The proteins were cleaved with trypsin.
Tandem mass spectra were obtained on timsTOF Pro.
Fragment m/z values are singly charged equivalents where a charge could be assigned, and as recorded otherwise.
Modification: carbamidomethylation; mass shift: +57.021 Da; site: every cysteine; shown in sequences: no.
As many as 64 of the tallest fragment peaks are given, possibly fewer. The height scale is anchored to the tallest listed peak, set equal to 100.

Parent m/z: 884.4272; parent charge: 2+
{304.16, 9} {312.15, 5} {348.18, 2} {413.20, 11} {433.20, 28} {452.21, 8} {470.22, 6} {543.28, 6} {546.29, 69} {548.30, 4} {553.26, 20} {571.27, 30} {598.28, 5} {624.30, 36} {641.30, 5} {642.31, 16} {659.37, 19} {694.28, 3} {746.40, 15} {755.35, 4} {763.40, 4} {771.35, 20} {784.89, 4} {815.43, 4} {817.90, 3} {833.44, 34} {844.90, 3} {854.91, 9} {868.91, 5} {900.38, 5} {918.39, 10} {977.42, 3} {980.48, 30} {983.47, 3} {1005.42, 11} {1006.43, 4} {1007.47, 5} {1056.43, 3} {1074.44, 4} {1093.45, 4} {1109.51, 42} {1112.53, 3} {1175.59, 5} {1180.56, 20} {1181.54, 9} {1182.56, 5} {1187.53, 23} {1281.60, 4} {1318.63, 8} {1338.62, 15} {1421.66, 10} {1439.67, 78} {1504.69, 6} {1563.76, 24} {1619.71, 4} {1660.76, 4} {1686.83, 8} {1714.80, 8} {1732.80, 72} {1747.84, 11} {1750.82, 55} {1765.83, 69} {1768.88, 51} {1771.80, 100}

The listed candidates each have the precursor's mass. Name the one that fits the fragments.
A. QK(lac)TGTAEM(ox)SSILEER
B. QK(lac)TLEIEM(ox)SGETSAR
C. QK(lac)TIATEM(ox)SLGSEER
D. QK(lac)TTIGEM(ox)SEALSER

Option A, QK(lac)TGTAEM(ox)SSILEER.

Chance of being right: 90%
Fragment ions: [(304.16, "y(2)"), (312.15, "b(2)-NH3"), (413.20, "b(3)-NH3"), (433.20, "y(3)"), (470.22, "b(4)-NH3"), (546.29, "y(4)"), (571.27, "b(5)-NH3"), (641.30, "y(11)++"), (642.31, "b(6)-NH3"), (659.37, "y(5)"), (746.40, "y(6)"), (771.35, "b(7)-NH3"), (815.43, "y(7)-H2O"), (833.44, "y(7)"), (918.39, "b(8)-NH3"), (980.48, "y(8)"), (1005.42, "b(9)-NH3"), (1109.51, "y(9)"), (1180.56, "y(10)"), (1281.60, "y(11)"), (1318.63, "b(12)-NH3"), (1338.62, "y(12)"), (1421.66, "y(13)-H2O"), (1439.67, "y(13)")]